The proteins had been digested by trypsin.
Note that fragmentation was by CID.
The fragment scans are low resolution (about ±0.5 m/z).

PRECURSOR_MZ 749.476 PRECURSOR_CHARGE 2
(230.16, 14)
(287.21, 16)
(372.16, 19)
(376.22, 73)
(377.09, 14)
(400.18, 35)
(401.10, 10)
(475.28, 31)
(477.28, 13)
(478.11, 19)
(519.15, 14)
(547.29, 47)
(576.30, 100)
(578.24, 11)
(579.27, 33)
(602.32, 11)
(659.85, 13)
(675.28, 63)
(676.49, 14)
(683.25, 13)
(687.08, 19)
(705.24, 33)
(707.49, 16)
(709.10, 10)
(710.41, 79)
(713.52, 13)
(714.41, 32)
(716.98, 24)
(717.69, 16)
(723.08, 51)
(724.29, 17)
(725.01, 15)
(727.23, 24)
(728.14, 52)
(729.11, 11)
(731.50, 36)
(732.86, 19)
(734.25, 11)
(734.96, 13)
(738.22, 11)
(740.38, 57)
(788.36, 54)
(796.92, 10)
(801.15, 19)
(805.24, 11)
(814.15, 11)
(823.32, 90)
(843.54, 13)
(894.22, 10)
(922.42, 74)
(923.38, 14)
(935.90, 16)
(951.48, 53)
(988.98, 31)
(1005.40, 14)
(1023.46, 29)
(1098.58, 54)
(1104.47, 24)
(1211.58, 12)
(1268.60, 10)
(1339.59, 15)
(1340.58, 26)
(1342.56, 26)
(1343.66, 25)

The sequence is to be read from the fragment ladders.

The precursor at m/z 749.476, charge 2+, has a neutral mass of 1496.937 Da.

For the y series, read from the C-terminus and start from water plus a proton (19.018):
y1 376.22: +357.20 = K(+229.16)
y2 475.28: +99.06 = V
y3 576.30: +101.02 = T
y4 675.28: +98.98 = V
y5 788.36: +113.08 = L/I
y6 951.48: +163.12 = Y
y7 1098.58: +147.10 = F
y8 1211.58: +113.00 = L/I
Spacing between the final y ion and MH+: 286.36 = G with the terminal +229.16

Here is the b series, read from the N-terminus and starting from a proton (1.007):
b1 287.21: +286.20 = G with the terminal +229.16
b2 400.18: +112.97 = L/I
b3 547.29: +147.11 = F
b4 710.41: +163.12 = Y
b5 823.32: +112.91 = L/I
b6 922.42: +99.10 = V
b7 1023.46: +101.04 = T
How far from the last b ion to MH+ minus water? 456.47 = a gap consistent with K(+229.16) + V

This spectrum was matched to (tmt)-GLFYLVTVK(tmt), which has a computed mass of 1496.937 Da. The mass differences alone cannot distinguish L from I.

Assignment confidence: 0.99
Assigned peaks: y1 (376.22), y2 (475.28), y3 (576.30), y4 (675.28), y5 (788.36), y6 (951.48), y7 (1098.58), y8 (1211.58), b1 (287.21), b2 (400.18), b3 (547.29), b4 (710.41), b5 (823.32), b6 (922.42), b7 (1023.46), a2 (372.16), precursor-H2O++ (740.38), y1 M+1 (377.09), b2 M+1 (401.10), b6 M+1 (923.38)